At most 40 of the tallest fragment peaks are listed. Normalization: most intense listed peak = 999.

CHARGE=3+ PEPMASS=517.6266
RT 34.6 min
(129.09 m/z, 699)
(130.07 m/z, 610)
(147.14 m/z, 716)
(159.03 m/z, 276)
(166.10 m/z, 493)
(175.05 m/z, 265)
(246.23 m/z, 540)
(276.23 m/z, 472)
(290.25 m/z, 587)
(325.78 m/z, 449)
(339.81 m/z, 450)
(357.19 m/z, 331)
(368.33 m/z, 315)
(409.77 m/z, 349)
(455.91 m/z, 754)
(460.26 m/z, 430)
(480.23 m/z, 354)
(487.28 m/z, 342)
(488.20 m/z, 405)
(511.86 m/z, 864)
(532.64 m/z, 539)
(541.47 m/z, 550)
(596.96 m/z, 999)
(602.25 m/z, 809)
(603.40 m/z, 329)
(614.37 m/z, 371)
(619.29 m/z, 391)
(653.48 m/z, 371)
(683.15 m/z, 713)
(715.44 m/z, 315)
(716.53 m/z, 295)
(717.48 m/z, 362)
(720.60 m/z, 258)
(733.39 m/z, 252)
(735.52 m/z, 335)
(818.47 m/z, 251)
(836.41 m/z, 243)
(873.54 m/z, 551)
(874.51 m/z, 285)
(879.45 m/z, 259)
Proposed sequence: ADHRVVGTIDQLVK, high
Modifications: none
Calculated monoisotopic mass: 1549.8576 Da
Error: +0.2 ppm
Bonds covered: 11 of 13
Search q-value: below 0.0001
Source protein: SURP and G-patch domain-containing protein 2 (SUGP2, Q8IX01)
Protein positions: 582-595
Order not shown by the fragments: A1-D2, D10-Q11
Assigned peaks: y1 147.14, y2 246.23, y5 602.25, y6 715.44, y8 873.54, y11++ 614.37, y12++ 683.15, y12+++ 455.91, b4 480.23, b5++ 290.25, b6++ 339.81, b7++ 368.33, b8 836.41, b11++ 596.96, b12++ 653.48, y1-H2O 129.09, b8-H2O 818.47, a2 159.03, y4 or y9++ 487.28, parent-H2O+++ 511.86, y5 isotope 603.40, y8 isotope 874.51

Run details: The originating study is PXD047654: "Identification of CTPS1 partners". The sample was obtained from Homo sapiens. The study asks which proteins associate with the CTP synthetase CTPS1. GFP-tagged CTPS1 or GFP alone was stably expressed in CTPS1-knockout HEK293T cells and pulled down with anti-GFP beads for interactor identification by LC-MS/MS, with four independent samples per bait. The sample: strain: HEK293T; material: cells; extract: GFP-Trap immunoprecipitate, on-bead tryptic digest. Proteolytic enzyme: trypsin. Which instrument and fragmentation? Orbitrap Fusion and HCD. Expect fragment mass errors of up to 0.5 m/z.